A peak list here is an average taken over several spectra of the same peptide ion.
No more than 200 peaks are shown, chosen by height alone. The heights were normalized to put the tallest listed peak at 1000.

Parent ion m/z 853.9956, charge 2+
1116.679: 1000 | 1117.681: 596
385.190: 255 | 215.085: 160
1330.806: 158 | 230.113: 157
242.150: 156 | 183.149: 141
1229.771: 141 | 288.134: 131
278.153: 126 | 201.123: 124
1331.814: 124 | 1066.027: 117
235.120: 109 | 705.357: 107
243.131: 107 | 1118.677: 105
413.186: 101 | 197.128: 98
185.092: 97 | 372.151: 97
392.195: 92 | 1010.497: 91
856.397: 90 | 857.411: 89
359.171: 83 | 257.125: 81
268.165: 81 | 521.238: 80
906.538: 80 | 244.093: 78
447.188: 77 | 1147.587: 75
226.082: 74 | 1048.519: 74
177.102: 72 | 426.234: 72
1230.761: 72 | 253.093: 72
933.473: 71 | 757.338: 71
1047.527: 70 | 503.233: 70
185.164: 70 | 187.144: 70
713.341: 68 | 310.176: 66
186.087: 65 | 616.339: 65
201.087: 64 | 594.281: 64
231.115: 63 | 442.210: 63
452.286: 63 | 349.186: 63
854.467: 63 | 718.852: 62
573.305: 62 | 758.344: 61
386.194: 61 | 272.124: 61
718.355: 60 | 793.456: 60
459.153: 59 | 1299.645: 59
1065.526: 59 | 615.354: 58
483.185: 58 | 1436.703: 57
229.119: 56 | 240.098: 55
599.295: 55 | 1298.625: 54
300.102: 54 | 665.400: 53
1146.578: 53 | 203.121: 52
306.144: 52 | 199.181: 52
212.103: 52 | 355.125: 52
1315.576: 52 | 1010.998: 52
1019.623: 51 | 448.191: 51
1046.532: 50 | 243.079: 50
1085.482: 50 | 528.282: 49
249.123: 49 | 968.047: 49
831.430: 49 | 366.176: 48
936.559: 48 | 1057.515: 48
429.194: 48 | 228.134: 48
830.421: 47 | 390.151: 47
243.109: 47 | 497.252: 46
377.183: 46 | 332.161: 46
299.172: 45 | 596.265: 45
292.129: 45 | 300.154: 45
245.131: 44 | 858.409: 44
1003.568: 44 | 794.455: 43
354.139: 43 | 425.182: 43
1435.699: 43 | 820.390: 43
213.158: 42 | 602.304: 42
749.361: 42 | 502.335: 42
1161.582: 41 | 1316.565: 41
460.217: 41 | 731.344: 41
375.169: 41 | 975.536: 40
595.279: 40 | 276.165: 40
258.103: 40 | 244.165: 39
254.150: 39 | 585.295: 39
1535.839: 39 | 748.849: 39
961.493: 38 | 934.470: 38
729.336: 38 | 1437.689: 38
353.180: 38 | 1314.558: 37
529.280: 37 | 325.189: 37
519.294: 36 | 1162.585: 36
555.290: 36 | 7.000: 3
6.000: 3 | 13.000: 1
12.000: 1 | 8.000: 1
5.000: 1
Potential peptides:
1. TAGFTLPLLQYLITR 99%
Modifications: none | Elemental formula: C81H131N19O21 | Share of listed intensity explained: 31% | Bonds covered: 10 of 14 | Residues whose order the peaks leave open: T1-G3, T14-R15
Explained peaks:
1116.68,y9
1117.68,y9 13C
1330.81,y11
230.11,b3
1229.77,y10
288.13,int GFT-H2O
1331.81,y11 13C
1118.68,y9 13C2
359.17,b4-H2O
906.54,y7
1230.76,y10 13C
231.12,b3 13C
452.29,int PLLQ
349.19,a4
573.31,b6-H2O
793.46,y6
615.35,int PLLQY
665.40,y5
306.14,int GFT
212.10,b3-H2O
1019.62,y8
377.18,b4
794.46,y6 13C
502.34,y4
460.22,b5-H2O
276.17,y2

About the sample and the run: The sample under study is from Escherichia coli. Fragmentation: HCD.